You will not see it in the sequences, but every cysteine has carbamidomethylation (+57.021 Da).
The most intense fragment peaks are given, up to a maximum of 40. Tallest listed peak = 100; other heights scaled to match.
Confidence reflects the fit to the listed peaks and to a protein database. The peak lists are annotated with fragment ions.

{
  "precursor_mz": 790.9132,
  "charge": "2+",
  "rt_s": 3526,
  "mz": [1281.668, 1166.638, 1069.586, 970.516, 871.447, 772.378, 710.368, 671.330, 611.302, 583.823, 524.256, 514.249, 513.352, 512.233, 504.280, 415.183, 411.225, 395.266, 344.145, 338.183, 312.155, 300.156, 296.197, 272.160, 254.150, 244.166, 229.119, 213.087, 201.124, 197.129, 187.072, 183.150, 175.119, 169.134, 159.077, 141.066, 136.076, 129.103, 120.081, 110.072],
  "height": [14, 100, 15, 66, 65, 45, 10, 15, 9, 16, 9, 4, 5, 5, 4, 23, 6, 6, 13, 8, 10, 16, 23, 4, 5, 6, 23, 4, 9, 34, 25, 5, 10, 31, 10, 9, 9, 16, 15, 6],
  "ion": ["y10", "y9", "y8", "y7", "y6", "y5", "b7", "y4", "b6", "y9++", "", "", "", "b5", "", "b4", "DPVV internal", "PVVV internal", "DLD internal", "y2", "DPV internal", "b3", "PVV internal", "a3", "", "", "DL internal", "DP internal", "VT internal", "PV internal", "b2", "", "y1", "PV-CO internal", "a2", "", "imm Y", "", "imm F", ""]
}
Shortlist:
1. ADLDPVVVTFWYR | 99%
Modified residues: none
Molecular formula: C76H109N17O20
Calculated monoisotopic mass: 1579.8035 Da
Explained intensity: 90%
Backbone bonds with an ion: 10 of 12
Observed mass: 1579.812 Da
Order not fixed by the main ion series: A1-D2, F10-W11

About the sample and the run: The sample is from Homo sapiens. Tandem mass spectra were obtained by HCD.